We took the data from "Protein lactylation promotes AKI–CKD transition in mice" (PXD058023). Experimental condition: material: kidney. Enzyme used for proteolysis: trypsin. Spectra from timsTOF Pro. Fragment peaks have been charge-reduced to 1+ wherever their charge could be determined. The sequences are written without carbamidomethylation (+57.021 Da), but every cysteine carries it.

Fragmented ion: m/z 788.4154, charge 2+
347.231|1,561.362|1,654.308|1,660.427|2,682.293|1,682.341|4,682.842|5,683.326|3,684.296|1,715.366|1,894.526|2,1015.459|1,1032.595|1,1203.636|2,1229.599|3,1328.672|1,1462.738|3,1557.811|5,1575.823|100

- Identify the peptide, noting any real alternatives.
  LVCGDHSFVK(hib)VTK (strong, 90%)

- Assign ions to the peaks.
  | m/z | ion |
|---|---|
| 347.23 | y3+ |
| 561.36 | y4+ |
| 660.43 | y5+ |
| 894.53 | y7+ |
| 1203.64 | y10+ |
| 682.34 | y11++ |
| 1462.74 | y12+ |
| 682.29 | b6+ |
| 1015.46 | b9+ |
| 1229.60 | b10+ |
| 1328.67 | b11+ |
| 715.37 | b12++ |
| 654.31 | a6+ |
| 1575.82 | precursor+ |
| 682.84 | y11++ iso1 |

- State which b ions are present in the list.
  b6, b9, b10, b11 and b12.

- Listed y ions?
  y3, y4, y5, y7, y10, y11 and y12.

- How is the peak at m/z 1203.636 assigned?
  Peak m/z 1203.636 -> y10+: the last 10 residues (GDHSFVKVTK), charge 1+.

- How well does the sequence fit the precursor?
  The deviation from the calculated m/z of 788.4136 is +2.3 ppm.